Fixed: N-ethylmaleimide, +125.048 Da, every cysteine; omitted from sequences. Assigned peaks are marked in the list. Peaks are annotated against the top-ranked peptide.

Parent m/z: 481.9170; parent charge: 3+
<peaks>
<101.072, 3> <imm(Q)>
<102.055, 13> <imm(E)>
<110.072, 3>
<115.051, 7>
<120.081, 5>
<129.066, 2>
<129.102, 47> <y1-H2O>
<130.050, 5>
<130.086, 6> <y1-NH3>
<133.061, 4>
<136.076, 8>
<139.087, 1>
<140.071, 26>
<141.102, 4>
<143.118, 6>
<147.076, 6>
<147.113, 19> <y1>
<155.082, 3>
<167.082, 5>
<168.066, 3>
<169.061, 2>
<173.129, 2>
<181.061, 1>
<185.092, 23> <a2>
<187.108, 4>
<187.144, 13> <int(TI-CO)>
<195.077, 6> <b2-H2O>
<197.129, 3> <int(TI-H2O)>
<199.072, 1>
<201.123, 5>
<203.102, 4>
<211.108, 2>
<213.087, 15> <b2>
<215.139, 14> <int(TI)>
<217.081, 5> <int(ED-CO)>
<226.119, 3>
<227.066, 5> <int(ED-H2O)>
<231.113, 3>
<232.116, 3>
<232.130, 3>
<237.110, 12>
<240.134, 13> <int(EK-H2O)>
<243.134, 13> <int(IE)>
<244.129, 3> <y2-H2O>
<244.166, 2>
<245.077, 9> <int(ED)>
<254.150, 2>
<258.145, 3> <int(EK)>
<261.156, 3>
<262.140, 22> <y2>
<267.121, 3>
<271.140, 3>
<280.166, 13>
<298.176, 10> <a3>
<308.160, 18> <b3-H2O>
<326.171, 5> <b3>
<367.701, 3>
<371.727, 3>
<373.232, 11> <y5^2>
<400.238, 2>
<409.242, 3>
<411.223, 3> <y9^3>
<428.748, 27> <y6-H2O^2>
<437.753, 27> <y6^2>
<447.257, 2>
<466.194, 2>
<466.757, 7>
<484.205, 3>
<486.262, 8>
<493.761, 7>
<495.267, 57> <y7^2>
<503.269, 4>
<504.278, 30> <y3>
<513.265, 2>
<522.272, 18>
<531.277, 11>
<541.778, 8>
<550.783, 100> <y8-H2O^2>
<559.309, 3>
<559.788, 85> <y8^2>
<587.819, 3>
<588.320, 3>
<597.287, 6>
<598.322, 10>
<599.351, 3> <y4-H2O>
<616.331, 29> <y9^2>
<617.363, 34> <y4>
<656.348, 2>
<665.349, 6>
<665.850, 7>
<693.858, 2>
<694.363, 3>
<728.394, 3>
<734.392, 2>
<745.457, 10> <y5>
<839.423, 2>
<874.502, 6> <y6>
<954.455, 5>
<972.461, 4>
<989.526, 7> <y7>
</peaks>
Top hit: (pyro)-QTIEDEKLK(gg)DK
Chance of being right: 0.99
Not ruled out: none in contention
Monoisotopic mass: 1442.7253 Da; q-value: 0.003

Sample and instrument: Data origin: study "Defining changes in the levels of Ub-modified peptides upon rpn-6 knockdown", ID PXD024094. The sample analysed here came from Caenorhabditis elegans. Experimental condition: material: whole worms; genotype: wild type; time: day 5 of adulthood; extract: diGly (K-ε-GG) peptide enrichment; treatment: rpn-6 RNAi. Digestion enzyme: trypsin. Recorded with HCD fragmentation (instrument: Q Exactive HF).